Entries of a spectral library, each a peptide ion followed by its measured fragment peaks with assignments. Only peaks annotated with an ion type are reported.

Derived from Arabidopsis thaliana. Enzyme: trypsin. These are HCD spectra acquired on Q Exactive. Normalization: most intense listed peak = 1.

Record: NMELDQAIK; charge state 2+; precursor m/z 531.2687
84.0452[0.070] immonium E-H2O
84.0814[0.217] immonium K-NH3
86.0970[1.000] immonium L/I
87.0558[0.100] a1
88.0400[0.346] immonium D
101.0721[0.058] immonium Q
102.0555[0.087] immonium E
104.0532[0.426] immonium M
129.1024[0.476] y1-H2O
130.0861[0.093] y1-NH3
147.1127[0.267] y1
200.1039[0.064] int QA
218.0960[0.850] a2
229.0642[0.245] b2-NH3
246.0901[0.389] b2
260.1963[0.107] y2
261.0922[0.053] int ME
315.1291[0.109] int DQA
375.1334[0.226] b3
428.2149[0.213] int LDQA
459.2941[0.315] y4
574.3203[0.450] y5
687.4042[0.615] y6
798.4356[0.073] y7-H2O
816.4435[0.750] y7
Match confidence: 99%